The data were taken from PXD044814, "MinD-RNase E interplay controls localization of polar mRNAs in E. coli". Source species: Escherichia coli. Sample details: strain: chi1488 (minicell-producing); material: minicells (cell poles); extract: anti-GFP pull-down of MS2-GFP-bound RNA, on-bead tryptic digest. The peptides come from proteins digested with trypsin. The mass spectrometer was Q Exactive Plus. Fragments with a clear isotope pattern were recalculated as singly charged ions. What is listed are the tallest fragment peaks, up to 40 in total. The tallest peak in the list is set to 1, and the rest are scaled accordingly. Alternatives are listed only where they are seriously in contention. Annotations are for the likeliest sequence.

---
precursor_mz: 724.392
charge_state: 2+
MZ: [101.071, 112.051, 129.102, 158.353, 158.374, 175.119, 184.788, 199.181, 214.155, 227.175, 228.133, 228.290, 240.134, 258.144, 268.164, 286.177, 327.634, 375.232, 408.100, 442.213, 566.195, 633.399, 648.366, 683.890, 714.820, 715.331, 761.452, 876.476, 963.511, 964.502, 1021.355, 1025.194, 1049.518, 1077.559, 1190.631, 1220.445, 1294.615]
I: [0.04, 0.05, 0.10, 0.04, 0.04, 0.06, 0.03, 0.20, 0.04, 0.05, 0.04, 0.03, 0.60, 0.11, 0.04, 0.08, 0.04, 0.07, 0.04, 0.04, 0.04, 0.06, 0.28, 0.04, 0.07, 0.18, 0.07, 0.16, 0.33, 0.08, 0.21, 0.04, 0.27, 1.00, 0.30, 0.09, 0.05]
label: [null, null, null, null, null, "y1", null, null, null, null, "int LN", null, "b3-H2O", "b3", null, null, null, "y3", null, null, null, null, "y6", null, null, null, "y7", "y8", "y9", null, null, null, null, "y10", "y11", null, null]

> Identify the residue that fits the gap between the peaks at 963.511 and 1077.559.
The step is 114.048; asparagine (N) has residue mass 114.043 and matches it.

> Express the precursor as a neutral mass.
A neutral mass of 1446.769 Da follows from (m/z − 1.00728) × 2.

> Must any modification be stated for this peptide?
No, nothing to report.

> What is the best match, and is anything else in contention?
GTVLNSDISSVISR (99%)

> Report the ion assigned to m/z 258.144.
Assignment for m/z 258.144: b3, i.e. the first 3 residues (GTV), charge 1+.

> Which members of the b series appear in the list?
b3.